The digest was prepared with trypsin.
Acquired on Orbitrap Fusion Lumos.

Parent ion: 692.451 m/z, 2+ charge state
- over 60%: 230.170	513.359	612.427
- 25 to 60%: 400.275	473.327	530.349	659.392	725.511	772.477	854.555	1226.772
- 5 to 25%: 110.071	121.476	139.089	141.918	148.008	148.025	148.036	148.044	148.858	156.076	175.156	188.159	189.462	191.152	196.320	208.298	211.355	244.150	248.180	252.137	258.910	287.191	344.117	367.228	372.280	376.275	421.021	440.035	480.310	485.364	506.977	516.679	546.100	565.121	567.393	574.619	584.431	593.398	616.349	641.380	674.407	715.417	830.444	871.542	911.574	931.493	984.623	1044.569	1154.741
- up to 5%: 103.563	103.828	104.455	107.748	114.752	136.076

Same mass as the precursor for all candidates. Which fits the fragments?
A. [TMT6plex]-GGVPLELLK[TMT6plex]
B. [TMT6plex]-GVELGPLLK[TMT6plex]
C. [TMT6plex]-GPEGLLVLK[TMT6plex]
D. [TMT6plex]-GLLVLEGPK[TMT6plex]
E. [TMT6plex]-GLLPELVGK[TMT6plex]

D, which is [TMT6plex]-GLLVLEGPK[TMT6plex].

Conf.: 99%
Peak labels:
mz,ion
230.17,tag ion
287.19,b1
372.28,a2
376.28,y1
400.28,b2
473.33,y2
485.36,a3
513.36,b3
530.35,y3
584.43,a4
612.43,b4
641.38,y4-18
659.39,y4
725.51,b5
772.48,y5
854.56,b6
871.54,y6
911.57,b7
984.62,y7